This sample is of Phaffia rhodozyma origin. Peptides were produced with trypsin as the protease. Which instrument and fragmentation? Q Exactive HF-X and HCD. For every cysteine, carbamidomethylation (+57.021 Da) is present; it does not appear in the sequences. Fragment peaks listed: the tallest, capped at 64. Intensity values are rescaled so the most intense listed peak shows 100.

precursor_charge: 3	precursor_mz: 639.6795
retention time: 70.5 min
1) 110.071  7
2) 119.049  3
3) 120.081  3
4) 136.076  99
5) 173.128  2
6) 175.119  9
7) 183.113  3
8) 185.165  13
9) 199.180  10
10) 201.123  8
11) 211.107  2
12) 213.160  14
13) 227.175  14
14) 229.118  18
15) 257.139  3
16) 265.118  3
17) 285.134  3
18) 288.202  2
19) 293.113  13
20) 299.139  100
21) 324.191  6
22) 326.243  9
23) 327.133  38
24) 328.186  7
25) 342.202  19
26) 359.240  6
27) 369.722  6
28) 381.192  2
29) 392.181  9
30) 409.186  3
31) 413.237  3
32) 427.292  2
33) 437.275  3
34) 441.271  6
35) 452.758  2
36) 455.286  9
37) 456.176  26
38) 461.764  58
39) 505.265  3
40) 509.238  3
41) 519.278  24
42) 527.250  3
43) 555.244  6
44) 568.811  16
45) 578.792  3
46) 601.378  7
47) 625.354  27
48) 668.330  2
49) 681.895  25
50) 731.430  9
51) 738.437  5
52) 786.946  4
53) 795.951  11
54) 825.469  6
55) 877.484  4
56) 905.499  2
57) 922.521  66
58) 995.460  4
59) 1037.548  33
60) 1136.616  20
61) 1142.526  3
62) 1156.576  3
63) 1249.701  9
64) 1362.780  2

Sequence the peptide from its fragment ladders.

The precursor m/z of 639.6795 at charge 3+ translates to a neutral mass of 1916.017 Da.

y ladder (C-terminus first), start = water + proton (19.018):
y1 175.119: +156.101 = R
y2 288.202: +113.083 = L/I
y3 359.240: +71.038 = A
y 601.378: +242.138 = a gap consistent with E + L/I, or K + N
y 738.437: +137.059 = H
y 825.469: +87.032 = S
y 922.521: +97.052 = P
y 1037.548: +115.027 = D
y 1136.616: +99.068 = V
y 1249.701: +113.085 = L/I
y 1362.780: +113.079 = L/I
What remains between the final y ion and the whole peptide (MH+)? 554.24 = a gap, left open

From a start of one proton (1.007), the b ions read from the N-terminal end:
b2 327.133: +326.126 = tentatively Y + Y
b3 456.176: +129.043 = E
b4 555.244: +99.068 = V
b5 668.330: +113.086 = L/I

The steps fix {326.126}EVLLVDPSH{242.138}ALR, where a mass stands for residues that they leave open. I and L are not distinguished.

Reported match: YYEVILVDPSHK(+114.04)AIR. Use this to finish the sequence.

326.126: YY, 326.127 by calculation
242.138: K(+114.04), 242.138 by calculation
The peptide's calculated mass is 1916.016 Da.

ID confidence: 0.99
Fragment matches: 110.071 is immonium H; 136.076 is immonium Y; 175.119 is y1; 185.165 is int VI-CO; 199.180 is int IL-CO; 201.123 is int EV-CO; 211.107 is int EV-H2O; 213.160 is int VI; 227.175 is int IL; 229.118 is int EV; 265.118 is int YE-CO; 288.202 is y2; 293.113 is int YE; 299.139 is a2; 324.191 is int EVI-H2O; 326.243 is int VIL; 327.133 is b2; 328.186 is int LVD; 342.202 is int EVI; 359.240 is y3; 369.722 is y5²⁺; 392.181 is int YEV; 413.237 is y6²⁺; 441.271 is int ILVD; 452.758 is y7-H2O²⁺; 455.286 is int EVIL; 456.176 is b3; 461.764 is y7²⁺; 505.265 is int YEVI; 519.278 is y8²⁺; 527.250 is a4; 555.244 is b4; 568.811 is y9²⁺; 601.378 is y4; 625.354 is y10²⁺; 668.330 is b5; 681.895 is y11²⁺; 731.430 is y12²⁺; 738.437 is y5; 786.946 is y13-H2O²⁺; 795.951 is y13²⁺; 825.469 is y6; 877.484 is y14²⁺; 905.499 is y7-NH3; 922.521 is y7; 1037.548 is y8; 1136.616 is y9; 1249.701 is y10; 1362.780 is y11